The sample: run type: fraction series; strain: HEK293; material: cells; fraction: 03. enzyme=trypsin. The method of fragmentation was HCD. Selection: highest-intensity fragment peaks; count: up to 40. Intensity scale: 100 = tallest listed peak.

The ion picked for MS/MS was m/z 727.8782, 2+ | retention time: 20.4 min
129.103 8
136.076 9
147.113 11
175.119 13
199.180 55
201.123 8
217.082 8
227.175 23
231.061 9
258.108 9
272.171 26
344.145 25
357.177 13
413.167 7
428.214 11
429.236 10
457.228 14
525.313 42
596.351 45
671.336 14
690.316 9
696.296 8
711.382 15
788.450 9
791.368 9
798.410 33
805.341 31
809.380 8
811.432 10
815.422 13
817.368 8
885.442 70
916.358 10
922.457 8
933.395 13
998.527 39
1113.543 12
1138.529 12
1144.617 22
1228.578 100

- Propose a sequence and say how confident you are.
  ILN[+0.9840]DLSSDAPGVPR [confident, 99%]

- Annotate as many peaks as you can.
  y1 (175.119), a2 (199.180), internal LS (201.123), b2 (227.175), internal N[+0.9840]D (231.061), y2 (272.171), internal LN[+0.9840]D (344.145), a4 (429.236), b4 (457.228), y5 (525.313), y6 (596.351), y13 2+ (671.336), y7 (711.382), y8 (798.410), y9 (885.442), y10 (998.527), y11 (1113.543), y12 (1228.578)

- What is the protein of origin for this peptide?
  Cyclic AMP-responsive element-binding protein 1 (CREB1, P16220), residues 123 to 136.

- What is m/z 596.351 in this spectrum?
  The signal at m/z 596.351 is annotated y6: the last 6 residues (APGVPR), charge 1+.

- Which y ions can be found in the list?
  y1, y2, y5, y6, y7, y8, y9, y10, y11, y12 and y13.

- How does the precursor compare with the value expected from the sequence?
  The error is +0.4 ppm relative to the theoretical m/z of 727.8779.